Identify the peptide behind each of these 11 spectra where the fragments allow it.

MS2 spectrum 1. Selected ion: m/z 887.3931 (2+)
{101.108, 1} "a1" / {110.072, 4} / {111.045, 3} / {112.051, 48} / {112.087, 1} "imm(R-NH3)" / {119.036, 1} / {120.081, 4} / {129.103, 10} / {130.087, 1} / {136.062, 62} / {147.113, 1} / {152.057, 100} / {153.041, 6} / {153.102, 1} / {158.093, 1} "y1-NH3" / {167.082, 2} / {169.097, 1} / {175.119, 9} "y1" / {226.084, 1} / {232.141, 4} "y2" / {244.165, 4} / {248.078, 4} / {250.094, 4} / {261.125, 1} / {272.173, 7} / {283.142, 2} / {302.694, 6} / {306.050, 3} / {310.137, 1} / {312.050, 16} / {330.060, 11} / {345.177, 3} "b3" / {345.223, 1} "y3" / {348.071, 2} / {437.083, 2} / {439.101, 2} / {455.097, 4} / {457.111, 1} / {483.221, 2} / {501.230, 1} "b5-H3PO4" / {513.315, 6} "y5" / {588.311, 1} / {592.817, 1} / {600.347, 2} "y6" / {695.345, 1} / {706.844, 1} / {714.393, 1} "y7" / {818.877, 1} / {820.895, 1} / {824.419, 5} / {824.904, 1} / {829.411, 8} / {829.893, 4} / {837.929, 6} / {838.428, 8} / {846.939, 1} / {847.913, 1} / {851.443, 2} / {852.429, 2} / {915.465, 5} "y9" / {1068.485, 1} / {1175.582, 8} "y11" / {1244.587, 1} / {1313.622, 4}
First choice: KTDSS(ph)PYSNNSPALGR
Match confidence: 60%
Lower-ranked matches: KTDS(ph)SPYSNNSPALGR (30%)
Localization is not certain.
Source protein: AAA+ ATPase domain-containing protein (NCU06484, Q7RYJ0)
Observed mass: 1772.772 Da

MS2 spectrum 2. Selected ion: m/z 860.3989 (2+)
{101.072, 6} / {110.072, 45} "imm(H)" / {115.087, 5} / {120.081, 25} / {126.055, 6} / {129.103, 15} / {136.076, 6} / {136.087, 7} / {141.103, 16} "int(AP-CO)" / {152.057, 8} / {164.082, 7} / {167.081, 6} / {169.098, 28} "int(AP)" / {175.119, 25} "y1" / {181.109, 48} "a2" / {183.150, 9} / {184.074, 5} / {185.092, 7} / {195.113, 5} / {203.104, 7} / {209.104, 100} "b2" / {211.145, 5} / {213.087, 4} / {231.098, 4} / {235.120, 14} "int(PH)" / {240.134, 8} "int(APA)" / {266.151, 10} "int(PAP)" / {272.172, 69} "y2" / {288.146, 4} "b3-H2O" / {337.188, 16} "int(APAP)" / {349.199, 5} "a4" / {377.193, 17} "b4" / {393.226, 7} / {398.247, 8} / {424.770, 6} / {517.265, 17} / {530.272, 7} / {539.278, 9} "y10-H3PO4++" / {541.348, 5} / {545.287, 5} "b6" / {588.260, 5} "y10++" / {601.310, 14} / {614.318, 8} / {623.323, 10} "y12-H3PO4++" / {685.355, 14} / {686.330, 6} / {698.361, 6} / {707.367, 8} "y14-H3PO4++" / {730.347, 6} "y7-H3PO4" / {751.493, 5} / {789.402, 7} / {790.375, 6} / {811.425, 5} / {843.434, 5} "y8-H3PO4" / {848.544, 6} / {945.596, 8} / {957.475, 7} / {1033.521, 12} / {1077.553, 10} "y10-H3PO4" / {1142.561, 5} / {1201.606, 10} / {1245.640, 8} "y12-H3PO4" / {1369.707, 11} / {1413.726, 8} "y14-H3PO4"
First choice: HAPAPAPHLSSNTS(ph)PR
Match confidence: 65%
Lower-ranked matches: HAPAPAPHLS(ph)SNTSPR (10%); HAPAPAPHLSS(ph)NTSPR (5%)
Localization is not certain.
Source protein: Bromodomain protein-3 (bdp-3, V5IPQ4)
Observed mass: 1718.783 Da

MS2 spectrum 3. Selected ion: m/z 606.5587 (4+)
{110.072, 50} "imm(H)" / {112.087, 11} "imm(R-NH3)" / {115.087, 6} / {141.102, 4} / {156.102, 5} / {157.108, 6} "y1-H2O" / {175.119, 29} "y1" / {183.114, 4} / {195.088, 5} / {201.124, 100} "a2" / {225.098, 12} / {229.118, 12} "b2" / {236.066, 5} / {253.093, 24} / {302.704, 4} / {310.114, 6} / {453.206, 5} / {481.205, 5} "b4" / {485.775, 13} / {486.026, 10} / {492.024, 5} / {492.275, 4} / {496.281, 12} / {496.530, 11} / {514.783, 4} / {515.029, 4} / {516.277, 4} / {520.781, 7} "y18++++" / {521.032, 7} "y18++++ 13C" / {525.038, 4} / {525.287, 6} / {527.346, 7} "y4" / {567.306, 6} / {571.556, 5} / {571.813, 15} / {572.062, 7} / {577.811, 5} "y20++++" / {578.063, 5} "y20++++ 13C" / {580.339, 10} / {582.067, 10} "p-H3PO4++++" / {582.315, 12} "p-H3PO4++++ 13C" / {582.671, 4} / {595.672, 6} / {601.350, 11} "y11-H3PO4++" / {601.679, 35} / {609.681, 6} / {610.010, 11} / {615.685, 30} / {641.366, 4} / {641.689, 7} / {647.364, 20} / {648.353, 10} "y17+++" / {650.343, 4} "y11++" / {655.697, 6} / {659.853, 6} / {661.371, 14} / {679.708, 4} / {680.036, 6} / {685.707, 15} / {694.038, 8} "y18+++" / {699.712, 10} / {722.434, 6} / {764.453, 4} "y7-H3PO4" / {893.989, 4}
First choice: DIDHGMISVRPPSRPAS(ph)PVRR
Match confidence: 80%
Lower-ranked matches: DIDHGMISVRPPS(ph)RPASPVRR (10%)
Localization is not certain.
Source protein: DUF8035 domain-containing protein (NCU00627, Q7SI25)
Observed mass: 2422.206 Da

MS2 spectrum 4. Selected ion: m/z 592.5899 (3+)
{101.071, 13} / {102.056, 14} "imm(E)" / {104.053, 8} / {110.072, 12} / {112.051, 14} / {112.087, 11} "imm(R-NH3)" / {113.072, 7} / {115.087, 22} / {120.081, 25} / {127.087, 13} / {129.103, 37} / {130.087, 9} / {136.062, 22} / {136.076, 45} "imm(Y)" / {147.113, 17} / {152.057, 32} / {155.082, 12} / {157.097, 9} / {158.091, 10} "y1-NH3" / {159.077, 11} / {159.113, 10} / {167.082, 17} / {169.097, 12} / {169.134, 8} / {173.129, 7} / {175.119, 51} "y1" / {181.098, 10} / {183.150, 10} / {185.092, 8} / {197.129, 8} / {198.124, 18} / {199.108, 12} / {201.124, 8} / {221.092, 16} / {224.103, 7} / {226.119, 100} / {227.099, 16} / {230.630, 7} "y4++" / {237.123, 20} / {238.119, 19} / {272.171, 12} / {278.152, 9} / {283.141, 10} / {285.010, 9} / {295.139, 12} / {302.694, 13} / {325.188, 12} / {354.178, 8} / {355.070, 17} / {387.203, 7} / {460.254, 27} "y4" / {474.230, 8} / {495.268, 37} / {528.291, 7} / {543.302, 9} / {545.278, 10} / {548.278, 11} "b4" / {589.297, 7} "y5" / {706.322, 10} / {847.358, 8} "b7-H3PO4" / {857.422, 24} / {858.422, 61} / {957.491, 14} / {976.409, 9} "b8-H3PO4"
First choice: YRDLDS(ph)DELEPTSR
Match confidence: 90%
Lower-ranked matches: none in contention
Matched intensity: 19%
Source protein: DUF7514 domain-containing protein (NCU08391, V5IPP0)
Observed mass: 1774.748 Da

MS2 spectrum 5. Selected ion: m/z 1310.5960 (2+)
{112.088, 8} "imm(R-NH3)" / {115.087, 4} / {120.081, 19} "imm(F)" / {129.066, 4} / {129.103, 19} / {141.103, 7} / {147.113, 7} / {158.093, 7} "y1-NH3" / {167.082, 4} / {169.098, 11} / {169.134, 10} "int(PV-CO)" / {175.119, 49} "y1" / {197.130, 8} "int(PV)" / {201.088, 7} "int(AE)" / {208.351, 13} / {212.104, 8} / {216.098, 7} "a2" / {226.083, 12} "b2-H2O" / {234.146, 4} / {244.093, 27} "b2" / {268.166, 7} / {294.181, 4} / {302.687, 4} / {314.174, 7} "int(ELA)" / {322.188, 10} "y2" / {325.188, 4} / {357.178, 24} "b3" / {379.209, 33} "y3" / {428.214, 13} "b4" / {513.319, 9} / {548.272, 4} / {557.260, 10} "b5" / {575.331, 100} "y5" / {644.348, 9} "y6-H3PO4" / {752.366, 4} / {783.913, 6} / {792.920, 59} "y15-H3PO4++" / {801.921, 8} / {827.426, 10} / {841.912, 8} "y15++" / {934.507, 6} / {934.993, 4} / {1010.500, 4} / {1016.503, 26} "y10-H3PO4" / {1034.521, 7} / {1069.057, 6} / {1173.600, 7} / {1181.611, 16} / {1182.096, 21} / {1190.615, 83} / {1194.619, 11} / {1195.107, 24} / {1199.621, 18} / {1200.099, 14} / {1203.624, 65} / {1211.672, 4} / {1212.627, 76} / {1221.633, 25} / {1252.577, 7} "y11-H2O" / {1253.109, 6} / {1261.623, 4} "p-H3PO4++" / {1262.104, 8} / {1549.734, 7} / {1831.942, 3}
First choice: NELAELTS(ph)PTLTRPGSMS(ph)PVGFR
Match confidence: 85%
Lower-ranked matches: none in contention
Matched intensity: 45%
Source protein: Uncharacterized protein (NCU07192, Q1K5V2)
Observed mass: 2619.177 Da

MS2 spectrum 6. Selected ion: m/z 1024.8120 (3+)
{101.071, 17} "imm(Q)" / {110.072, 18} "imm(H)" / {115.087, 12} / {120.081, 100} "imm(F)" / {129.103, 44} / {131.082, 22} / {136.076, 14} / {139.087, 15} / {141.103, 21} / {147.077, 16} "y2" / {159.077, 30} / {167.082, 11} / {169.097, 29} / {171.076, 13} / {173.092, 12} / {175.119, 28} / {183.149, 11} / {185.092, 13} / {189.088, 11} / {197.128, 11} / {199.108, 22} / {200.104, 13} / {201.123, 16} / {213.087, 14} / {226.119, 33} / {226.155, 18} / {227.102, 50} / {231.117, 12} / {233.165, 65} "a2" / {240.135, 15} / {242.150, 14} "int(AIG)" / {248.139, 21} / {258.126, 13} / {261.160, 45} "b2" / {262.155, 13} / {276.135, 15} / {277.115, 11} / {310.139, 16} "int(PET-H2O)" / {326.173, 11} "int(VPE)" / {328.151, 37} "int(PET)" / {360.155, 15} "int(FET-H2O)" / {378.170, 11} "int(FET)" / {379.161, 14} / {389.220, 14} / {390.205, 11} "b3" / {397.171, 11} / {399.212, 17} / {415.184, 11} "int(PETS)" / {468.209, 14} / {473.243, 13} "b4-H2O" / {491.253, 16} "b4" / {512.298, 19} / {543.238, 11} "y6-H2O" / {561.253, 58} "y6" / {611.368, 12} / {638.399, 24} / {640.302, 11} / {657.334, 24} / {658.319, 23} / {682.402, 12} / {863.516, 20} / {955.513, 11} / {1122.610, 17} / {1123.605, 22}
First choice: LFETLQAAIGATS(ph)PAHESHQAATVPETSAG
Match confidence: 30%
Lower-ranked matches: LFETLQAAIGATSPAHES(ph)HQAATVPETSAG (15%); LFETLQAAIGATSPAHESHQAAT(ph)VPETSAG (10%)
Localization is not certain.
Observed mass: 3071.414 Da

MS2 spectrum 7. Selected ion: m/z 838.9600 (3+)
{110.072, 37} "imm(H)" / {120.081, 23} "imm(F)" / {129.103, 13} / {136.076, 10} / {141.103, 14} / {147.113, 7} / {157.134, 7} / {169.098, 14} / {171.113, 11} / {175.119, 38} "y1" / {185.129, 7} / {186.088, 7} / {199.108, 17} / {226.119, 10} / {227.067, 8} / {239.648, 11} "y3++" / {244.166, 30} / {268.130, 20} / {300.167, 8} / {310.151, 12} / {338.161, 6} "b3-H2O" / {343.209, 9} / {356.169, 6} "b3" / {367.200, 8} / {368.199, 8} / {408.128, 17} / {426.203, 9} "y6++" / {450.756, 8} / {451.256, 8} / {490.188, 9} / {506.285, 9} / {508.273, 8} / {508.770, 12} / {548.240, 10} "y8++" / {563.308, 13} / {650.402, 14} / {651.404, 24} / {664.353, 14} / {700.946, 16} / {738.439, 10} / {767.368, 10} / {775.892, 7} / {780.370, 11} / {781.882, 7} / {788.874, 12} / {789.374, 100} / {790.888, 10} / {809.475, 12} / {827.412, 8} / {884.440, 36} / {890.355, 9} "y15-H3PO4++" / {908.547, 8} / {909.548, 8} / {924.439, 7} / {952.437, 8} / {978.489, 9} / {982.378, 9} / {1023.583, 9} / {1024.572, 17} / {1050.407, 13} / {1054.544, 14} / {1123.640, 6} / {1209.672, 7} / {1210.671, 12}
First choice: AFHS(ph)DGQADS(ph)EDEDEEDRFR
Match confidence: 90%
Lower-ranked matches: none in contention
Matched intensity: 17%
Source protein: Phosducin (NCU00441, Q7RXR8)
Observed mass: 2513.858 Da

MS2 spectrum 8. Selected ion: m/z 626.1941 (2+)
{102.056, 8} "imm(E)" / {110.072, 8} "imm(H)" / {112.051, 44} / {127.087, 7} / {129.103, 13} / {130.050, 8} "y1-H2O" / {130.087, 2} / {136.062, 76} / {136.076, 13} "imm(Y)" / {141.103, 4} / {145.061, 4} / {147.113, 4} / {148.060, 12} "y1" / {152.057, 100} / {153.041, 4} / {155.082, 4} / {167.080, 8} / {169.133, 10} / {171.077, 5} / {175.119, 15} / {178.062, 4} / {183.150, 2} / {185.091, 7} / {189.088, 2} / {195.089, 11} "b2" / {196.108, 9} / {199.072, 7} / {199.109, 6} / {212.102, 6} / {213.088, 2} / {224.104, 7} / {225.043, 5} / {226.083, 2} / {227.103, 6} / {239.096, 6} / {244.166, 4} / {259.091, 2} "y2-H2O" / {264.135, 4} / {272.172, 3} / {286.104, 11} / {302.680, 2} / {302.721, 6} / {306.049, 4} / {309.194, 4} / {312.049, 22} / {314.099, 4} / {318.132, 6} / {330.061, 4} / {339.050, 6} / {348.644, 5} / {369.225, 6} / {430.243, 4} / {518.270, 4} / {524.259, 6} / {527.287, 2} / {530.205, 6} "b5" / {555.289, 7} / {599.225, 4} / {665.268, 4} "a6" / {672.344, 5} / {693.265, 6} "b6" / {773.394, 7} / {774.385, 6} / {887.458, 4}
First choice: GHGDYYDS(ph)EE
Match confidence: 85%
Lower-ranked matches: none in contention
Matched intensity: 13%
Source protein: Uncharacterized protein (NCU08792, Q7RWX2)
Observed mass: 1250.374 Da

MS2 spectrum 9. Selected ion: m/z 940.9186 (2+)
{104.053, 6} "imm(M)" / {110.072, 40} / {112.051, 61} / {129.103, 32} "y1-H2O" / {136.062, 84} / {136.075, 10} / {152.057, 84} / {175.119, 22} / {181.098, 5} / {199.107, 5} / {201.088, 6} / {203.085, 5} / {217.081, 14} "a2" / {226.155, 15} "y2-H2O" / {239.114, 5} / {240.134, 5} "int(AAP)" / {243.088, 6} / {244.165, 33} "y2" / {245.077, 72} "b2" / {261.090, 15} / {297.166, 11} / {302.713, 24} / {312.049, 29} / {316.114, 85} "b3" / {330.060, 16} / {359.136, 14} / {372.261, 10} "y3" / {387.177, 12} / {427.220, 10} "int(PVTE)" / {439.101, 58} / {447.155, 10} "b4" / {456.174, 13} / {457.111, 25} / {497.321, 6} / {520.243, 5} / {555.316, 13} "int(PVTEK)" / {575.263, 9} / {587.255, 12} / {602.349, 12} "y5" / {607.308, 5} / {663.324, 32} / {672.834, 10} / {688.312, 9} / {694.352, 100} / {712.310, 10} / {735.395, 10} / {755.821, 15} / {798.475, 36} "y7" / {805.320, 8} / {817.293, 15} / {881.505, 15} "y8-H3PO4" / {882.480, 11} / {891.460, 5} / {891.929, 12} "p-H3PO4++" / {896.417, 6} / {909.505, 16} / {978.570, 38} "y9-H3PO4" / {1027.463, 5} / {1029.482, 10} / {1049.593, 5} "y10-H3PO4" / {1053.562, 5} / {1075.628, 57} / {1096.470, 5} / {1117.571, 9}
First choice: DEAMESAAPT(ph)PVTEKPK
Match confidence: 98%
Lower-ranked matches: none in contention
Matched intensity: 31%
Source protein: Nucleoporin Nup159/Nup146 N-terminal domain-containing protein (NCU08604, Q7SDF8)
Observed mass: 1879.823 Da

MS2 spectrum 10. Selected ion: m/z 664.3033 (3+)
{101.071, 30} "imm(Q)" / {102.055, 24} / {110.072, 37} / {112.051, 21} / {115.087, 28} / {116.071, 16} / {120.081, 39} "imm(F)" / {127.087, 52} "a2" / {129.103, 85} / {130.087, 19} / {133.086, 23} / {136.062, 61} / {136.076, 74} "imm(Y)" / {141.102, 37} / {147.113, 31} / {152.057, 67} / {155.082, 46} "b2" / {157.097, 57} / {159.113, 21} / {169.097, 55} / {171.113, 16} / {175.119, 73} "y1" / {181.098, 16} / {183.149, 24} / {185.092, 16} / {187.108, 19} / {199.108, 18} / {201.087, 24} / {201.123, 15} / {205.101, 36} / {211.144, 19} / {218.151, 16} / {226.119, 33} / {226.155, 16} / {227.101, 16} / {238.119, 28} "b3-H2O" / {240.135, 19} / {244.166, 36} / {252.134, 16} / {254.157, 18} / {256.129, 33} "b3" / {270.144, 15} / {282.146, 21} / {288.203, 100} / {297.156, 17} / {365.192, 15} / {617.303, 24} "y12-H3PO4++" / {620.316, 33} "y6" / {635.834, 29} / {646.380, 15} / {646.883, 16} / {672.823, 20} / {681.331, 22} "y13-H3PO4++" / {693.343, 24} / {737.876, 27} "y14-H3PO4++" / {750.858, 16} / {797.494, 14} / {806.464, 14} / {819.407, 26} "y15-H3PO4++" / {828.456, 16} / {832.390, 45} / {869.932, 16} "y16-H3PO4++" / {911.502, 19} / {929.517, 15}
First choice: GPTYIQS(ph)VSRSDFGGPSR
Match confidence: 50%
Lower-ranked matches: GPTYIQSVSRS(ph)DFGGPSR (25%); GPTYIQSVS(ph)RSDFGGPSR (15%)
Localization is not certain.
Source protein: Uncharacterized protein (NCU02972, Q1K949)
Observed mass: 1989.888 Da

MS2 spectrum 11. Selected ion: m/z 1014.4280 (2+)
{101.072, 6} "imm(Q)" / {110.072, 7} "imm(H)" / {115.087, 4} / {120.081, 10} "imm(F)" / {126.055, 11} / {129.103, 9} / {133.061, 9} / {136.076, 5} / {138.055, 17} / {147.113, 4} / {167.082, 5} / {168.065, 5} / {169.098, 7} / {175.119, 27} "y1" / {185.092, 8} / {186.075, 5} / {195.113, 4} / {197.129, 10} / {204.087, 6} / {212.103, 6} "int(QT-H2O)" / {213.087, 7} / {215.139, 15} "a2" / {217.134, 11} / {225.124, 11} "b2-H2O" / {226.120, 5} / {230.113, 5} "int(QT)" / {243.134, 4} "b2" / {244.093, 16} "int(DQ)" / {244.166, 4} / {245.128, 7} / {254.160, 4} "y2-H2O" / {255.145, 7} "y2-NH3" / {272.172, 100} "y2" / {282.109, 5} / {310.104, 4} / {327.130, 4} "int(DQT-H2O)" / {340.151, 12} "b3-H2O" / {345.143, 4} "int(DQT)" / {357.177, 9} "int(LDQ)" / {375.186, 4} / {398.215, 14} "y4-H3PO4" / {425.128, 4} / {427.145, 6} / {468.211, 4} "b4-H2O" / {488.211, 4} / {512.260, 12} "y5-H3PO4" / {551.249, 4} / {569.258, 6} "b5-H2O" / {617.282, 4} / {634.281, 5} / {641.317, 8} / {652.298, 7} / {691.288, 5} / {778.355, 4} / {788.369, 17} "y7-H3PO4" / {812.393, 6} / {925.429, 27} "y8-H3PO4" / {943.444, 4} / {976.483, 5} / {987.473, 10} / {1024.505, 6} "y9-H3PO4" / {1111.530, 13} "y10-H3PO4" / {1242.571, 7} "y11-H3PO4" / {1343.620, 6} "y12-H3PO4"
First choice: ELDQTTMSVHFENGS(ph)PR
Match confidence: 99%
Lower-ranked matches: none in contention
Matched intensity: 61%
Source protein: Nucleoporin Nup159/Nup146 N-terminal domain-containing protein (NCU08604, Q7SDF8)
Observed mass: 2026.841 Da

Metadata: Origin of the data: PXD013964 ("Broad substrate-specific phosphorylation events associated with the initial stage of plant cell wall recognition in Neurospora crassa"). The sample was obtained from Neurospora crassa. Protein cleavage by trypsin. MS/MS acquired on Q Exactive.